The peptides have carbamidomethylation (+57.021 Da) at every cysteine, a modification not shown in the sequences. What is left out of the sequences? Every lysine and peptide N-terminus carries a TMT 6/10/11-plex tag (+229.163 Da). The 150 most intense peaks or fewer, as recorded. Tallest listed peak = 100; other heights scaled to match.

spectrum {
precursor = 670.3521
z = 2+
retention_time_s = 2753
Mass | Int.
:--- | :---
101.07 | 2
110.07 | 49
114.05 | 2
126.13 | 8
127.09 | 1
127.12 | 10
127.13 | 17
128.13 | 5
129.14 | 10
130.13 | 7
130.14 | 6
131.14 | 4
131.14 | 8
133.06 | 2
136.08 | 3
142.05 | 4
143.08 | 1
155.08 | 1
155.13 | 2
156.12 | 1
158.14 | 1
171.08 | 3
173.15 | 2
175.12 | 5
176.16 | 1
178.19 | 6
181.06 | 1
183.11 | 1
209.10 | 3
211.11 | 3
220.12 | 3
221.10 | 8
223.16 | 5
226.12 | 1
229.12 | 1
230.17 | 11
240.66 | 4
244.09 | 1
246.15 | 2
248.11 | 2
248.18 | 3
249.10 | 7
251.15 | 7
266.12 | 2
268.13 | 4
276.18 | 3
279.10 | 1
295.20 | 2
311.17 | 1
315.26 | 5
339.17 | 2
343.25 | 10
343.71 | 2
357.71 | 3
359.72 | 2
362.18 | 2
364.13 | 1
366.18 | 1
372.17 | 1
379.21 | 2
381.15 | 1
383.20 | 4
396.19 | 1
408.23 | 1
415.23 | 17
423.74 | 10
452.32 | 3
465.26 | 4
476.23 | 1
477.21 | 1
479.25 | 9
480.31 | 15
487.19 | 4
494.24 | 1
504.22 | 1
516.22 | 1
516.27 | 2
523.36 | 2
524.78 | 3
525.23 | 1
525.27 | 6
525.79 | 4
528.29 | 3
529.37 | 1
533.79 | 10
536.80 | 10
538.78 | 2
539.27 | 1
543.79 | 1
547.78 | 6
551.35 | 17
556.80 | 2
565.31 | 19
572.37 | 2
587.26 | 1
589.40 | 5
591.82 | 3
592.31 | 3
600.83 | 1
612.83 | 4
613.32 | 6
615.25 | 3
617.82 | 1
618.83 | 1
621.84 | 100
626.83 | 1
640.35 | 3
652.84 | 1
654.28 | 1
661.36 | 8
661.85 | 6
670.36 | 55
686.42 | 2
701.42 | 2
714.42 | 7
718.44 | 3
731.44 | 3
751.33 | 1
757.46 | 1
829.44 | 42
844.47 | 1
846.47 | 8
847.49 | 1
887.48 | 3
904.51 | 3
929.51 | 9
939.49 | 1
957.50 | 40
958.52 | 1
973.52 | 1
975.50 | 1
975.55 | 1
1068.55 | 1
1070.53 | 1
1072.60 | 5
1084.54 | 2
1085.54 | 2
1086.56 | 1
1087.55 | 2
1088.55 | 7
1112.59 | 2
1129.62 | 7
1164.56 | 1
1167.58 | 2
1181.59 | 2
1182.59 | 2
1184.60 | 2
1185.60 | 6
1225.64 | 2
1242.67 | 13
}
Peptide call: LHAYDQHLN (99%)
Theoretical neutral mass: 1338.6883 Da; Matched intensity: 42%; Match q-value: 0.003; Taxon: Homo sapiens; Measured neutral mass: 1338.690 Da; Termini: one end was not made by the enzyme
Marked peaks: 101.07 imm(Q) | 110.07 imm(H) | 126.13 tag reporter | 127.12 tag reporter | 127.13 tag reporter | 128.13 tag reporter | 129.14 tag reporter | 130.13 tag reporter | 130.14 tag reporter | 131.14 tag reporter | 131.14 tag reporter | 133.06 y1 | 136.08 imm(Y) | 229.12 y2-NH3 | 230.17 intact tag | 246.15 y2 | 315.26 a1 | 343.25 b1 | 357.71 b4²⁺ | 366.18 y3-NH3 | 372.17 internal HAY | 379.21 internal QHL | 381.15 internal DQH | 383.20 y3 | 415.23 b5²⁺ | 452.32 a2 | 479.25 b6²⁺ | 480.31 b2 | 487.19 internal HAYD | 494.24 y4-NH3 | 523.36 a3 | 538.78 b7-H2O²⁺ | 539.27 b7-NH3²⁺ | 547.78 b7²⁺ | 551.35 b3 | 686.42 a4 | 714.42 b4 | 829.44 b5 | 929.51 a6 | 939.49 b6-H2O | 957.50 b6

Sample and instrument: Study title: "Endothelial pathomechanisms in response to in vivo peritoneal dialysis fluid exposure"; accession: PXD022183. Sample: Homo sapiens. Protease used: trypsin. Fragmentation was carried out by HCD, with Q Exactive as the instrument.